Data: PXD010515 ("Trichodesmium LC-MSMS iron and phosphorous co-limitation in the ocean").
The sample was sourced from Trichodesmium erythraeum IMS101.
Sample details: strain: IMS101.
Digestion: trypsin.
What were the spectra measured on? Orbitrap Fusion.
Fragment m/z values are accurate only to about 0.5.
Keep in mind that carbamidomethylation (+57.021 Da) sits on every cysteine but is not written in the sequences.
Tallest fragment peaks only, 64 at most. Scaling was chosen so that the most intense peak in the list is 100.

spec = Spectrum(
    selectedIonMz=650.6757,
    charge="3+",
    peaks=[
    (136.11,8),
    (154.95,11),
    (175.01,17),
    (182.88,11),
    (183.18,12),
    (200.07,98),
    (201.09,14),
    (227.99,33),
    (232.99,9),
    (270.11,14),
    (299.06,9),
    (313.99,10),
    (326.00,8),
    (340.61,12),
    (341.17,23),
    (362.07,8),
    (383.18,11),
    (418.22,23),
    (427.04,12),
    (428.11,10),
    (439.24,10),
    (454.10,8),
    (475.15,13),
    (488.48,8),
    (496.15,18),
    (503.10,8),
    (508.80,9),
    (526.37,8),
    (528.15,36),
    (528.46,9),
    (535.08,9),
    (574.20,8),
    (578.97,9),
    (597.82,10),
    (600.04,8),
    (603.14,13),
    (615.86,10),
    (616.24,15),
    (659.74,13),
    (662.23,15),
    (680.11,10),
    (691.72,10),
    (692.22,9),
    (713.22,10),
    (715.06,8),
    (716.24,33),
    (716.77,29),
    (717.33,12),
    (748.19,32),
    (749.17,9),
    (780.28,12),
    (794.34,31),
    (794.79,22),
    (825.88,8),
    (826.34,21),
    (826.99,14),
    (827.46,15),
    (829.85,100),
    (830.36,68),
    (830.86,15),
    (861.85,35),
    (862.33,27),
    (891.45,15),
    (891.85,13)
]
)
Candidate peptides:
  NIAGVIIVDFIDM[Oxidation]DSRR, high
PTMs: oxidation on M13 | Formula: C84H140N24O27S | Precursor mass error: +0.6 ppm | Bond coverage: 9 of 16 | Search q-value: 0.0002 | Organism: Trichodesmium erythraeum | Measured neutral mass: 1949.005 Da | Order not fixed by the main ion series: N1-I2, G4-V5, I7-V8, F10-D12, M13-D14, S15-R16
Fragment ions: y1 at 175.01 | a2 at 200.07 | b2 at 227.99 | b3 at 299.06 | y3 at 418.22 | y8²⁺ at 528.15 | y5-H2O at 662.23 | y5 at 680.11 | y11²⁺ at 691.72 | y12²⁺ at 748.19 | b8 at 780.28 | y14²⁺ at 826.34 | y15²⁺ at 861.85